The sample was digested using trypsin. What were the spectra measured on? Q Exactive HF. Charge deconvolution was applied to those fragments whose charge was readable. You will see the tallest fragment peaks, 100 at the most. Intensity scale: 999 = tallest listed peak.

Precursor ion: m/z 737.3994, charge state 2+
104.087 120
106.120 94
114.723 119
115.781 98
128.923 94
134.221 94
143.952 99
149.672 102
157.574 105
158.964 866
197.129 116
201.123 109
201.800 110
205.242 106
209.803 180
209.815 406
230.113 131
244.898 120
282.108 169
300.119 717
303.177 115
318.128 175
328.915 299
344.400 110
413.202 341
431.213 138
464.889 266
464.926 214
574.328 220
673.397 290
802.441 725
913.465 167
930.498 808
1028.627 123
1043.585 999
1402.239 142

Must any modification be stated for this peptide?
Negative.

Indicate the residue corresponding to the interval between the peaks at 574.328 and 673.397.
That is a gap of 99.069, so it matches valine (V) (residue mass 99.068).

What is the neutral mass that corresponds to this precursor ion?
It comes to 1472.784 Da, via (m/z − 1.00728) × 2.

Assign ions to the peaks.
303.177 = y3 +AGR, 574.328 = y6 +SLA, 673.397 = y7 +V, 802.441 = y8 +E, 930.498 = y9 +Q, 1043.585 = y10 +L, 318.128 = b3 +DTT, 431.213 = b4 +I, 913.465 = y9-NH3, 300.119 = b3-H2O, 413.202 = b4-H2O, 201.123 = int. SL

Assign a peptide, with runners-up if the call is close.
DTTILQEVSLAAGR (99%)

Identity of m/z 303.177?
Peak at m/z 303.177, assigned y3: the last 3 residues (AGR), charge 1+.